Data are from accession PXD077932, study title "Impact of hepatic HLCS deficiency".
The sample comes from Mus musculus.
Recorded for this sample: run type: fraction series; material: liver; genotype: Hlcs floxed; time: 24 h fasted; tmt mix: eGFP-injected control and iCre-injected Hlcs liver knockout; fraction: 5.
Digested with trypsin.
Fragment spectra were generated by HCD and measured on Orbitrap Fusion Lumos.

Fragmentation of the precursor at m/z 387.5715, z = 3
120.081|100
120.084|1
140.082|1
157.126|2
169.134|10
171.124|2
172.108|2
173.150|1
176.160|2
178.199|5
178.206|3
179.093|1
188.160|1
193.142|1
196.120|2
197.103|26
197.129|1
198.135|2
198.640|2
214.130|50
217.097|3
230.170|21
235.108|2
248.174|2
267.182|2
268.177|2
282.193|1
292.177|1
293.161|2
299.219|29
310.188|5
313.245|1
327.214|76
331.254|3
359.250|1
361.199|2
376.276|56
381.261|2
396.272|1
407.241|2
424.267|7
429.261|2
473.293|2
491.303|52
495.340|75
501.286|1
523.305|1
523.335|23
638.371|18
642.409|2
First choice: GRIPVFDK(+229.16) (confidence 0.50); or GRLPVFDK(+229.16) (confidence 0.50)
These differ only by I and L, which have the same mass.
Measured neutral mass: 1159.693 Da
Ions assigned (first sequence):
120.081  Imm-F
327.214  b3+
495.340  a5+
376.276  y1+
491.303  y2+
214.130  b2+
299.219  a3+
197.103  b2-NH3+
523.335  b5+
230.170  tag ion
638.371  y3+
169.134  int PV-CO
424.267  b4+
310.188  b3-NH3+
473.293  y2-H2O+
407.241  b4-NH3+
196.120  b2-H2O+
396.272  a4+
359.250  y1-NH3+
197.129  int PV